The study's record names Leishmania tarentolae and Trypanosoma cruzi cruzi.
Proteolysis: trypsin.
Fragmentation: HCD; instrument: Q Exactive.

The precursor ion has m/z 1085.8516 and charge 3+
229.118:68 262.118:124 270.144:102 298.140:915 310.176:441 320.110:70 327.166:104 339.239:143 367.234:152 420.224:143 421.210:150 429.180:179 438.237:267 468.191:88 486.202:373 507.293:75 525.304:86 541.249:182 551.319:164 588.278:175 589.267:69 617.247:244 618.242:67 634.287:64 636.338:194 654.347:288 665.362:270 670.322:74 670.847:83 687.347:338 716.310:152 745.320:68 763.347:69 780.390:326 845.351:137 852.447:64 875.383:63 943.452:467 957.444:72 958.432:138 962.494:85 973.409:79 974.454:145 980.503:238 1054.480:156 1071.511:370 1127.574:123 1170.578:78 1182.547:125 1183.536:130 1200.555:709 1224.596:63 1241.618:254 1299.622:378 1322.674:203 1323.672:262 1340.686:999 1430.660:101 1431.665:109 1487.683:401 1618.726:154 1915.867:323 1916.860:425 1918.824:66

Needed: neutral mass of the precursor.
3254.533 Da, which is the difference m/z − 1.00728 multiplied by 3.

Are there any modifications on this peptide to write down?
No, none to report.

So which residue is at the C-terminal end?
Lysine [K].

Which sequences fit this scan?
IGPVGTEPTQFNVPAEMGMVEQYDNLQYK - near certain, 99%

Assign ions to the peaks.
1340.686 -> b13, 298.140 -> internal PAE, 1200.555 -> y9, 943.452 -> y7, 310.176 -> y2, 1916.860 -> y16 isotope, 1487.683 -> y12, 1299.622 -> y10, 486.202 -> internal PAEMG, 1071.511 -> y8, 687.347 -> internal PTQFNV, 780.390 -> y6, 1915.867 -> y16, 654.347 -> b7, 665.362 -> y5, 438.237 -> y3, 1323.672 -> b13-H2O isotope, 1241.618 -> b12, 617.247 -> internal PAEMGM, 980.503 -> b10, 1322.674 -> b13-H2O, 636.338 -> b7-H2O, 429.180 -> internal PAEM, 588.278 -> internal PTQFN, 551.319 -> y4, 1054.480 -> y8-NH3, 1618.726 -> y13, 367.234 -> b4, 421.210 -> y3-NH3, 420.224 -> y3-H2O, 339.239 -> a4, 958.432 -> y16++, 1183.536 -> y9-NH3, 1182.547 -> y9-H2O, 262.118 -> internal FN, 1127.574 -> b11, 1431.665 -> y11 isotope, 327.166 -> internal PTQ, 1430.660 -> y11, 525.304 -> b6, 962.494 -> b10-H2O, 507.293 -> b6-H2O, 320.110 -> internal MGM, 229.118 -> internal VE, 852.447 -> b9, 1224.596 -> b12-NH3

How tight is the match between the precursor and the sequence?
Expected m/z 1085.8494; deviation +2.0 ppm.

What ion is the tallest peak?
Identity of m/z 1340.686: b13 - the first 13 residues (IGPVGTEPTQFNV), charge 1+.